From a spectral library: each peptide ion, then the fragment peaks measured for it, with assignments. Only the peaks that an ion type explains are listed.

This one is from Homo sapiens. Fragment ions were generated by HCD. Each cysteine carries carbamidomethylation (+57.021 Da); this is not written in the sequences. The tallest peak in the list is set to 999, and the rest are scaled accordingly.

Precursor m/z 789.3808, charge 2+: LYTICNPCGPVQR
133.043	48	immonium C(cam)
136.076	182	immonium Y
175.119	119	y1
187.145	140	TI-28 internal
215.139	46	TI internal
249.160	296	a2
265.119	51	YT internal
274.122	45	IC internal
275.081	78	CN internal
277.155	280	b2
303.178	73	y2
360.192	311	b3-18
375.170	34	TIC internal
378.203	303	b3
388.165	31	ICN internal
407.206	74	y7^2+
473.278	91	b4-18
499.299	96	y4
544.243	87	y9^2+
556.320	179	y5
633.307	31	b5-18
716.356	73	y6
780.374	38	precursor-18^2+
780.882	49	precursor-18^2+ 13C
796.375	37	y7-17
813.404	999	y7
927.447	372	y8
1070.445	33	y9-17
1087.479	593	y9
1200.564	143	y10
1301.611	173	y11
Estimated confidence: confident

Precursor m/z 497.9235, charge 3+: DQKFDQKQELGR
101.071	231	immonium Q
175.119	265	y1
227.066	275	b2-17
232.141	358	y2
244.093	483	b2
292.661	240	y5-18^2+
345.225	499	y3
365.714	213	y6^2+
391.198	169	KFD internal
420.738	651	y7-18^2+
421.231	736	y7-17^2+
429.744	307	y7^2+
474.267	854	y4
487.257	192	y8^2+
492.249	285	precursor-17^3+
501.246	158	b4-18
502.227	157	b4-17
519.256	231	b4
552.280	158	y9-17^2+
560.791	650	y9^2+
585.299	245	y5-17
602.326	999	y5
616.326	175	y10-17^2+
624.839	794	y10^2+
634.283	339	b5
730.421	178	y6
Estimated confidence: confident

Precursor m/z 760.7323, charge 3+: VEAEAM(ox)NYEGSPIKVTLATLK
102.055	151	immonium E
129.103	250	y1-18
136.076	92	immonium Y
147.113	180	y1
173.092	110	AT internal
183.077	71	EA-18 internal
201.087	287	EA internal
201.124	927	a2
229.119	999	b2
260.197	111	y2
272.124	98	AEA internal
300.156	303	b3
361.245	89	y3
429.198	96	b4
542.361	73	y10^2+
542.861	92	y10^2+ 13C
614.387	109	y12^2+
614.889	110	y12^2+ 13C
678.911	195	y13^2+
684.694	88	y19^3+
817.461	276	y15^2+
817.962	319	y15^2+ 13C
858.980	109	y16-64^2+
890.980	254	y16^2+
894.501	208	y17-64^2+
926.498	441	y17^2+
959.016	95	y18-64^2+
982.010	79	y18-18^2+
991.018	166	y18^2+
994.538	283	y19-64^2+
1026.539	483	y19^2+
1083.714	140	y10
1227.767	161	y12
Estimated confidence: confident

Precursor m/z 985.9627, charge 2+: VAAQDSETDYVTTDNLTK
101.071	135	immonium Q
129.102	106	y1-18
136.074	77	immonium Y
143.117	332	a2
171.113	999	b2
199.072	88	SE-18 internal
200.103	352	AQ internal
217.082	116	SE internal
242.149	165	b3
244.091	289	QD internal
248.159	139	y2
315.130	287	AQD internal
370.208	120	b4
475.284	321	y4
590.305	149	y5
691.358	310	y6
792.403	772	y7
891.466	342	y8
1169.551	152	y10
Estimated confidence: confident

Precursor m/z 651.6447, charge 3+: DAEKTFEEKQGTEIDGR
101.071	133	immonium Q
102.055	157	immonium E
159.077	333	a2
175.119	101	y1
187.072	372	b2
232.141	999	y2
240.134	367	EK-18 internal
258.145	98	EK internal
316.115	115	b3
347.167	130	y3
429.210	165	y8-18^2+
460.252	161	y4
502.263	127	y9^2+
545.256	112	b5
546.609	98	y14^3+
566.784	143	y10^2+
589.294	157	y5
594.781	103	b10-18^2+
603.786	142	b10^2+
613.305	111	y16^3+
645.642	242	precursor-18^3+
645.974	415	precursor-17^3+
690.342	194	y6
704.840	250	y12^2+
746.358	92	y13-18^2+
747.364	850	y7
755.363	394	y13^2+
819.411	149	y14^2+
819.913	192	y14^2+ 13C
858.396	114	y8-17
861.399	139	b15^2+
875.423	344	y8
950.413	101	b8
1078.508	110	b9
Estimated confidence: confident

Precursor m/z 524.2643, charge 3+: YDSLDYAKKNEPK
102.056	59	immonium E
129.103	358	y1-18
130.086	73	y1-17
136.076	999	immonium Y
147.113	92	y1
173.129	83	SL-28 internal
200.140	34	AK internal
201.124	62	SL internal
226.155	54	y2-18
244.166	263	y2
251.103	178	a2
279.098	133	b2
316.150	49	DSL internal
489.275	80	y8^2+
546.788	84	y9^2+
603.330	67	y10^2+
615.346	41	y5
637.841	41	y11-18^2+
646.847	325	y11^2+
695.355	58	y12-18^2+
695.855	73	y12-18^2+ 13C
704.361	315	y12^2+
814.478	39	y7
977.541	35	y8
1092.572	41	y9
Estimated confidence: confident